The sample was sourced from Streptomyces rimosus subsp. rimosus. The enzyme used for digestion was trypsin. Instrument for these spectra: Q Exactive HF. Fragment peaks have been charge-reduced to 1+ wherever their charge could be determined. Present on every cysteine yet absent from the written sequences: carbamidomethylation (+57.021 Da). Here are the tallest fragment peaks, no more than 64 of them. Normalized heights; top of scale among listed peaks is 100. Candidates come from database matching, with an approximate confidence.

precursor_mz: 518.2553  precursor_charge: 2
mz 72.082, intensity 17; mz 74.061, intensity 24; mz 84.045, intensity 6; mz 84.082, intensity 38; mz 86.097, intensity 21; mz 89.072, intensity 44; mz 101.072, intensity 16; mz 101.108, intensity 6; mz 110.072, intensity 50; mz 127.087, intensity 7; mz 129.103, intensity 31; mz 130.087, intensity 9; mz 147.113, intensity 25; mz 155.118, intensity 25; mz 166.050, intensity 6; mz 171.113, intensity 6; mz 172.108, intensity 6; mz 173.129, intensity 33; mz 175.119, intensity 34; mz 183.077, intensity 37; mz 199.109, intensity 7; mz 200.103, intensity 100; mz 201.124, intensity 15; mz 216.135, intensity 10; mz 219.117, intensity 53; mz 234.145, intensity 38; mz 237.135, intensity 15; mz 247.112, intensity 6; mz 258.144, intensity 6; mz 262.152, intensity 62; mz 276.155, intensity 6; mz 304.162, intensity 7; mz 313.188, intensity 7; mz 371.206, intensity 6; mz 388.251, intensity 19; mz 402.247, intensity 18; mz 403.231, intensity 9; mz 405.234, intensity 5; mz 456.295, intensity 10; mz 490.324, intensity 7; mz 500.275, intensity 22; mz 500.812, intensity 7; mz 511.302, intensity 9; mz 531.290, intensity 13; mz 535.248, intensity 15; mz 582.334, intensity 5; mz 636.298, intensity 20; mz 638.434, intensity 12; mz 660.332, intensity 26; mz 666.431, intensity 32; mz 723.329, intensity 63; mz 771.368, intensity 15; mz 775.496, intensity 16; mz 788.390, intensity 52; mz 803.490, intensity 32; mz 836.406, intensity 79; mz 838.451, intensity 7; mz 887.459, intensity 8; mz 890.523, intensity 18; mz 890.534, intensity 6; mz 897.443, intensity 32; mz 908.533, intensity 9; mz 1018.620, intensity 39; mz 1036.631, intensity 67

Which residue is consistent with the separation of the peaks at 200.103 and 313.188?
The peaks are 113.085 apart, matching leucine or isoleucine (L/I) with residue mass 113.084.

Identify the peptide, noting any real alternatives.
#1 AQLSTSADSR: very high

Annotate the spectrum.
200.103 is b2+; 836.406 is y8+; 723.329 is y7+; 262.152 is y2+; 183.077 is b2-NH3+; 175.119 is y1+; 74.061 is imm. T; 86.097 is imm. L/I; 636.298 is y6+; 101.072 is imm. Q; 535.248 is y5+; 313.188 is b3+; 84.045 is imm. Q-NH3; 172.108 is a2+

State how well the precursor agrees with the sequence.
The m/z calculates to 518.2569, so the error is -3.1 ppm.

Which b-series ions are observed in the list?
b2 and b3.

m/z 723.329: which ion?
m/z 723.329 = y7+; the last 7 residues (STSADSR), charge 1+.

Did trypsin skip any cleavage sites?
It has none.